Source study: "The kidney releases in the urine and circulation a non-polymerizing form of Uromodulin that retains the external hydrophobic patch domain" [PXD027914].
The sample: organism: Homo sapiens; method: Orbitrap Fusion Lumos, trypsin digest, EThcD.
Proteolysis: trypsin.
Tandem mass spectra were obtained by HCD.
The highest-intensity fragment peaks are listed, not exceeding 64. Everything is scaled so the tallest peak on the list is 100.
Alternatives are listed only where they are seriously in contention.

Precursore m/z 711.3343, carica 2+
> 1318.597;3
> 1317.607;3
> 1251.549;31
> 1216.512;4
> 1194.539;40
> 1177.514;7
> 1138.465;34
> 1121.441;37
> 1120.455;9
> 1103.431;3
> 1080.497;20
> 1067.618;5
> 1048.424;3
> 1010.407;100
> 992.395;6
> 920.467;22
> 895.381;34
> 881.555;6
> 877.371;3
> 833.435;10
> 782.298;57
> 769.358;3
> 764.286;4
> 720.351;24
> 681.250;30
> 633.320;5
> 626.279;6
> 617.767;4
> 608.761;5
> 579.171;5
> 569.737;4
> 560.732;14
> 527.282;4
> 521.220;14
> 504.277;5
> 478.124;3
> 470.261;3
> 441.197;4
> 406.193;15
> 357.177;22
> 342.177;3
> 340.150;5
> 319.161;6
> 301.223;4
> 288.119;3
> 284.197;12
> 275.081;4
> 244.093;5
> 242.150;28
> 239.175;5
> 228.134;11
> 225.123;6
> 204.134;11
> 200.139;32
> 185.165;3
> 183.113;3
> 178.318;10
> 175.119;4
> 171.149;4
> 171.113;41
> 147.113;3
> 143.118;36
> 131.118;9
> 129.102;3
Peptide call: AVLQDLTC[Carbamidomethyl]DSDGK (high, 99%)
Molecular formula: C57H96N16O24S
Error: +2.6 ppm
Intensity explained: 67%
Cleavages seen: 11 of 12
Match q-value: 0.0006
Observed mass: 1420.654 Da
Residues whose order the peaks leave open: A1-V2
Annotated peaks:
> 1318.597;3 [unassigned]
> 1317.607;3 [unassigned]
> 1251.549;31 [y11]
> 1216.512;4 [unassigned]
> 1194.539;40 [unassigned]
> 1177.514;7 [unassigned]
> 1138.465;34 [y10]
> 1121.441;37 [y10-NH3]
> 1120.455;9 [y10-H2O]
> 1103.431;3 [unassigned]
> 1080.497;20 [unassigned]
> 1067.618;5 [unassigned]
> 1048.424;3 [unassigned]
> 1010.407;100 [y9]
> 992.395;6 [y9-H2O]
> 920.467;22 [unassigned]
> 895.381;34 [y8]
> 881.555;6 [unassigned]
> 877.371;3 [y8-H2O]
> 833.435;10 [unassigned]
> 782.298;57 [y7]
> 769.358;3 [unassigned]
> 764.286;4 [y7-H2O]
> 720.351;24 [unassigned]
> 681.250;30 [y6]
> 633.320;5 [unassigned]
> 626.279;6 [y11++]
> 617.767;4 [y11-NH3++]
> 608.761;5 [unassigned]
> 579.171;5 [unassigned]
> 569.737;4 [y10++]
> 560.732;14 [y10-H2O++]
> 527.282;4 [b5]
> 521.220;14 [y5]
> 504.277;5 [unassigned]
> 478.124;3 [internal-C[Carbamidomethyl]DSD]
> 470.261;3 [internal-LQDL]
> 441.197;4 [unassigned]
> 406.193;15 [y4]
> 357.177;22 [internal-LQD]
> 342.177;3 [unassigned]
> 340.150;5 [unassigned]
> 319.161;6 [y3]
> 301.223;4 [unassigned]
> 288.119;3 [unassigned]
> 284.197;12 [b3]
> 275.081;4 [unassigned]
> 244.093;5 [internal-QD]
> 242.150;28 [internal-LQ]
> 239.175;5 [unassigned]
> 228.134;11 [unassigned]
> 225.123;6 [unassigned]
> 204.134;11 [y2]
> 200.139;32 [unassigned]
> 185.165;3 [unassigned]
> 183.113;3 [unassigned]
> 178.318;10 [unassigned]
> 175.119;4 [unassigned]
> 171.149;4 [unassigned]
> 171.113;41 [b2]
> 147.113;3 [y1]
> 143.118;36 [a2]
> 131.118;9 [unassigned]
> 129.102;3 [y1-H2O]